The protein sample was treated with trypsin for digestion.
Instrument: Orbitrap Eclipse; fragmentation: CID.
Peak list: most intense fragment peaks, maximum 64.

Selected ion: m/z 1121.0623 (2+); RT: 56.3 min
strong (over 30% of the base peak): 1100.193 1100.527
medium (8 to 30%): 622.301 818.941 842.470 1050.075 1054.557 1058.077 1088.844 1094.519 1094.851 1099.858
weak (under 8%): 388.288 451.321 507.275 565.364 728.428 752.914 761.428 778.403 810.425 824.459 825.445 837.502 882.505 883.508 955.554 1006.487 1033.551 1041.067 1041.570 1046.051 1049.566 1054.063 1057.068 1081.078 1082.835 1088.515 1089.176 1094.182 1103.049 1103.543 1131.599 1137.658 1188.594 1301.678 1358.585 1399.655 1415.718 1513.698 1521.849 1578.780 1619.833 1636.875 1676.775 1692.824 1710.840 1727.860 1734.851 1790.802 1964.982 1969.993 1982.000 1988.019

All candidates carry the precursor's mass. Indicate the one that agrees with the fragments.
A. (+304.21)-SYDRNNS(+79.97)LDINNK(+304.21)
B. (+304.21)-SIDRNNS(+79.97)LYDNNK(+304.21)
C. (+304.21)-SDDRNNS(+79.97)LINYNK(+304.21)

(+304.21)-SDDRNNS(+79.97)LINYNK(+304.21), labeled C.

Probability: 99%
Fragment annotation: y1 at 451.321; b2 at 507.275; y2 at 565.364; b3 at 622.301; y3 at 728.428; y10-98^2 at 761.428; b4 at 778.403; y11-98^2 at 818.941; y4-18 at 824.459; y4-17 at 825.445; y4 at 842.470; y5 at 955.554; b6 at 1006.487; y7-98 at 1137.658; b8-98 at 1188.594; b9-98 at 1301.678; b9 at 1399.655; b10-98 at 1415.718; b10 at 1513.698; y10-98 at 1521.849; b11-98 at 1578.780; y10 at 1619.833; y11-98 at 1636.875; b11 at 1676.775; b12-98 at 1692.824; y11 at 1734.851; b12 at 1790.802